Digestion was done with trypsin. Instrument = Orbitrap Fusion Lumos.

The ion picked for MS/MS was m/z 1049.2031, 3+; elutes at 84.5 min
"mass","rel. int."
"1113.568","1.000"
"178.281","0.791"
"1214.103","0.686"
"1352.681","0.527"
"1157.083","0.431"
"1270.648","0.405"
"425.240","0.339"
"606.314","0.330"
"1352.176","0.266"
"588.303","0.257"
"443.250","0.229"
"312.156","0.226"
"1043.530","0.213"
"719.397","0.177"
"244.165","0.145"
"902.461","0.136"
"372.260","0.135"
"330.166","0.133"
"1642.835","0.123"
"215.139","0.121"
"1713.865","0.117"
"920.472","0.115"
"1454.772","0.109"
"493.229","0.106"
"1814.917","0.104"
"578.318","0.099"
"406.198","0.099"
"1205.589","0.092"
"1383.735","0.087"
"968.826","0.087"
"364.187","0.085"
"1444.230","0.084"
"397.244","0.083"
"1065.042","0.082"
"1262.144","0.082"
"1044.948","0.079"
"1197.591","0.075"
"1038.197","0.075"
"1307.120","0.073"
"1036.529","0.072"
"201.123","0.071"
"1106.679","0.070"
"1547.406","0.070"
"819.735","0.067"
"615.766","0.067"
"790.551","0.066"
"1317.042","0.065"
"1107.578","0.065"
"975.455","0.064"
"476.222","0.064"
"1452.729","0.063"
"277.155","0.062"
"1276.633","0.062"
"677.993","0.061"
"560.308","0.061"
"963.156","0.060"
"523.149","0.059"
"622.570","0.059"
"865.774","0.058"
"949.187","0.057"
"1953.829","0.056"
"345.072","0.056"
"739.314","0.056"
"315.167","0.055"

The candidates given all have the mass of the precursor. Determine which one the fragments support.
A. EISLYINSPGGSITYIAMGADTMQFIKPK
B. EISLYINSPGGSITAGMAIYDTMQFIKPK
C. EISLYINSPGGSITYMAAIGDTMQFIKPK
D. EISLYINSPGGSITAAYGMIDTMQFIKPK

Option B: EISLYINSPGGSITAGMAIYDTMQFIKPK. The b and y ions that match come to 17 for A, 20 for B, 17 for C and 18 for D.

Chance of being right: 99%
Fragment matches: 1113.568 y(21)++ | 1214.103 y(23)++ | 1352.681 y(25)++ isotope | 1157.083 y(22)++ | 1270.648 y(10) | 425.240 b(4)-H2O | 606.314 b(5) | 1352.176 y(25)++ | 588.303 b(5)-H2O | 443.250 b(4) | 312.156 b(3)-H2O | 1043.530 precursor-NH3+++ | 719.397 b(6) | 244.165 y(2) | 902.461 b(8)-H2O | 372.260 y(3) | 330.166 b(3) | 1642.835 y(14) | 215.139 a(2) | 1713.865 y(15) | 920.472 b(8) | 1454.772 y(12) | 493.229 int. IYDT | 1814.917 y(16) | 578.318 a(5) | 1205.589 y(23)-NH3++ | 1383.735 y(11) | 364.187 int. SLY | 1065.042 y(20)++ | 1262.144 y(24)-NH3++ | 1036.529 y(19)++ | 201.123 int. IS | 1107.578 y(9) | 277.155 int. LY | 315.167 int. INS